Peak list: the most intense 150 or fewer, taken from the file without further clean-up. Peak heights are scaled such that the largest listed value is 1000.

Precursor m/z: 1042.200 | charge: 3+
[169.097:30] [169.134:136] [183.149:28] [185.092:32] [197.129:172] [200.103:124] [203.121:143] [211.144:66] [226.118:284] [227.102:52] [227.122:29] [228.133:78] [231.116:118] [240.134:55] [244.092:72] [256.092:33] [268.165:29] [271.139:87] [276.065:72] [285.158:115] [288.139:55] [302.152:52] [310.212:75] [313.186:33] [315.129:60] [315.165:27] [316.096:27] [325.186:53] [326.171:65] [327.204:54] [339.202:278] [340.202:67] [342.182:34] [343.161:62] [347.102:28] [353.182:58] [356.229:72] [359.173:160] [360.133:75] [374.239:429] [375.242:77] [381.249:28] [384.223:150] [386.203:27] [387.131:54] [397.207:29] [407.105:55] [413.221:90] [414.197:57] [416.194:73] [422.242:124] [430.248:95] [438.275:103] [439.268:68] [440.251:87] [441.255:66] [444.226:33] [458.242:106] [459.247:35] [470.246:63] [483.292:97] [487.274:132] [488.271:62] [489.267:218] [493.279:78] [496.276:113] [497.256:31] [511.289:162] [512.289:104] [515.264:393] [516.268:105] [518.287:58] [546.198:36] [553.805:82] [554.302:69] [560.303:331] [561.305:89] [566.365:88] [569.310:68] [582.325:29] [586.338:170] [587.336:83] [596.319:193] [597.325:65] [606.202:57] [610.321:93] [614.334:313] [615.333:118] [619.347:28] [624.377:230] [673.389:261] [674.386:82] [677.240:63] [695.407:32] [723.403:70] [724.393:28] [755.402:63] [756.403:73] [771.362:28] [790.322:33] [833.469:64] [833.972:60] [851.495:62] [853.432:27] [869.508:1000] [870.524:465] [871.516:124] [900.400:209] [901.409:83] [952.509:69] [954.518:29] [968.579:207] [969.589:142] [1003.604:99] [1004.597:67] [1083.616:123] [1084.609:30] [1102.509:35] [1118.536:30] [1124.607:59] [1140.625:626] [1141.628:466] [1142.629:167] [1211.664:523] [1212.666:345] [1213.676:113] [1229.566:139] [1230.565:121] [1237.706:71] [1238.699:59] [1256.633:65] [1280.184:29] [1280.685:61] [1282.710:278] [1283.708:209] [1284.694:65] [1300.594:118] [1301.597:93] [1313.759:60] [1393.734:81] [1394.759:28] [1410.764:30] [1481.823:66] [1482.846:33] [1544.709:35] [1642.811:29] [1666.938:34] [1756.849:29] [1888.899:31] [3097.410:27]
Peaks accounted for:
y4 374.239
y5 +D 489.267
y6 +A 560.303
y7 +I 673.389
y9 +PV 869.508
y10 +V 968.579
y11 +D 1083.616
y12 +G 1140.625
y13 +A 1211.664
y14 +A 1282.710
y15 +Q 1410.764
y18 +DC(+57.02)A 1756.849
b2 +MV 231.116
b3 +A 302.152
b4 +G 359.173
b5 +V 458.242
b6 +G 515.264
b7 +V 614.334
b12 1124.607
b13 +I 1237.706
y4-H2O 356.229
y9-H2O 851.495
y15-NH3 1393.734
b6-H2O 497.256
b7-H2O 596.319
a2 203.121
a5 430.248
a7 586.338
internal VP-CO 169.134
internal VP 197.129
internal AQ 200.103
internal PQ 226.118
internal VAG 228.133
internal AGD 244.092
internal AQA 271.139
internal DC(+57.02) 276.065
internal AGVG 285.158
internal PVI 310.212
internal GVGV 313.186
internal AAGD 315.129
internal VPQ 325.186
internal VAGV 327.204
internal PQL 339.202
internal AGDV 343.161
internal DC(+57.02)A 347.102
internal C(+57.02)AQ 360.133
internal PVIA 381.249
internal MDC(+57.02) 407.105
internal PQLT 440.251
internal PVIAD 496.276
internal PQLTA 511.289
internal PQ+i 227.122
y4+i 375.242
b5+i 459.247
internal PQLTA+i 512.289
b6+i 516.268
y6+i 561.305
a7+i 587.336
b7-H2O+i 597.325
b7+i 615.333
y7+i 674.386
y10+i 969.589
y12+i 1141.628
y12+2i 1142.629
y13+i 1212.666
y13+2i 1213.676
b13+i 1238.699
y14+i 1283.708
Sequence: MVAGVGVPQLTAIMDC(+57.02)AQAAGDVPVIADGGIK
ID confidence: very high, 99%
Other contenders: nothing close
Formula: C134H226N36O43S3; Calculated mass: 3123.5767 Da; Explained intensity: 66%; Bonds covered: 20 of 31; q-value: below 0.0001; Protein: Inosine-5'-monophosphate dehydrogenase (guaB, Q5LRT5); Position in protein: 306-337; Taxon: Ruegeria pomeroyi

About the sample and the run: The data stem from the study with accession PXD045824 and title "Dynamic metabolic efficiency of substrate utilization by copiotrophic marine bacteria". Species in the dataset: Alteromonas macleodii and Ruegeria pomeroyi DSS-3. Recorded for this sample: strain: DSS-3; material: cells; medium: acetate. The proteins were cleaved with trypsin. Spectrometer: Orbitrap Fusion.